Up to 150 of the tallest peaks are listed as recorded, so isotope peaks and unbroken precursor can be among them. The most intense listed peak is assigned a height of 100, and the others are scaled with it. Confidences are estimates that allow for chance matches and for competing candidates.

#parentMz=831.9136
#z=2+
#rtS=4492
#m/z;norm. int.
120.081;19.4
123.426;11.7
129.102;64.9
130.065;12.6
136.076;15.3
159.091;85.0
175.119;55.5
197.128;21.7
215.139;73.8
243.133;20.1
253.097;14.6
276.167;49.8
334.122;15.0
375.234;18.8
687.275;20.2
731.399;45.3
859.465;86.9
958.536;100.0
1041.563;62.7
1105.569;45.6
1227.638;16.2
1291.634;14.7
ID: ELEWM[Oxidation]VQNELVTR
Estimated confidence: 99%
Mods: oxidation on M5 | Elemental formula: C72H115N19O24S | Calculated mass: 1661.8083 Da | Order not fixed by the main ion series: E1-L2, N8-L10
Fragment ions:
175.119	y1
276.167	y2
375.234	y3
731.399	y6
859.465	y7
958.536	y8
1105.569	y9
1291.634	y10
243.133	b2
1041.563	y9-CH4SO
687.275	b5-H2O
215.139	a2
334.122	int WM[Oxidation]
159.091	W immonium

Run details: The specimen is from Microbacterium sp. Experimental condition: strain: HG3. The protease here was trypsin. Instrument of acquisition: Q Exactive HF.